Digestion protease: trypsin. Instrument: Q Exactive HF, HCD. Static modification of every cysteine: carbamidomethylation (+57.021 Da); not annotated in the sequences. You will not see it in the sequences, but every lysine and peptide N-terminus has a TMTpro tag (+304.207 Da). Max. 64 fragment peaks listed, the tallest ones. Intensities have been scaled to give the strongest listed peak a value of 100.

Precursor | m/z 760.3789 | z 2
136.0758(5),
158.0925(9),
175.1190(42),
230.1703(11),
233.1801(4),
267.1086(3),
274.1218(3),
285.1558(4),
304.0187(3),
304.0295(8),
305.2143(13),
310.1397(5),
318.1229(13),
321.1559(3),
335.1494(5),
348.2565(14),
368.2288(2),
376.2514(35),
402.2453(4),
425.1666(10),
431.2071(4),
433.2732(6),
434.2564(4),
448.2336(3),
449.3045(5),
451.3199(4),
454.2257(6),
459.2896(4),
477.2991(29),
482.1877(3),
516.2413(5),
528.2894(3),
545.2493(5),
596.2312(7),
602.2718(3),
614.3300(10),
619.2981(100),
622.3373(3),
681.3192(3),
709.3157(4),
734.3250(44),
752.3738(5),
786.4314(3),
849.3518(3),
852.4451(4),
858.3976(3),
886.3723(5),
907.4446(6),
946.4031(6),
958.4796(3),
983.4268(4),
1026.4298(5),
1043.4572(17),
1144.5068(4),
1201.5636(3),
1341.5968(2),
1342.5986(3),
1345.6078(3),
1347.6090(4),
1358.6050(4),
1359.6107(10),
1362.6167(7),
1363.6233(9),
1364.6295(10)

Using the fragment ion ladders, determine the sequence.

Precursor: m/z 760.3789; charge: 2+; neutral mass: 1518.743 Da.

y series, read from the C-terminus, starting from water plus a proton (19.018):
y1 175.1190: +156.1012 = R
y2 335.1494: +160.0304 = C(+57.02)
y3 448.2336: +113.0842 = L/I
y5 619.2981: +171.0645 = maybe G + N; order not shown
y6 734.3250: +115.0269 = D
y7 849.3518: +115.0268 = D
y8 946.4031: +97.0513 = P
y9 1043.4572: +97.0541 = P
y10 1144.5068: +101.0496 = T
Going from the last y ion to the whole peptide (MH+): 375.24 = A with the terminal +304.21

We read the b series from the N-terminus, starting from a proton (1.007):
b1 376.2514: +375.2441 = A with the terminal +304.21
b2 477.2991: +101.0477 = T
b(n) 786.4314: +309.1323 = a gap of unknown composition
b(n) 958.4796: +172.0482 = maybe D + G; order not shown

From b 958.4796, y 619.2981 and the neutral mass: 57.02 = G
From b 958.4796, y 448.2336 and the neutral mass: 114.04 = N

Matched peptide: ATPPDDGNLCR. Calculated mass: 1518.742 Da. Caveat: nothing in these steps tells L from I.

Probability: 99%
Matched peaks: y5 = 619.2981, y6 = 734.3250, y1 = 175.1190, b1 = 376.2514, b2 = 477.2991, y9 = 1043.4572, a1 = 348.2565, y2-NH3 = 318.1229, tag ion = 305.2143, internal PPDD = 425.1666, y1-NH3 = 158.0925, internal PPDDGN = 596.2312, y8 = 946.4031, internal PPD = 310.1397, a2 = 449.3045, y9-NH3 = 1026.4298, y2 = 335.1494, y4-NH3 = 545.2493, y3-NH3 = 431.2071, y10 = 1144.5068, internal GNL = 285.1558, b2-H2O = 459.2896, y3 = 448.2336, y5-NH3 = 602.2718, b7 = 958.4796, b5 = 786.4314, y7 = 849.3518, internal PPDDG = 482.1877, internal LC = 274.1218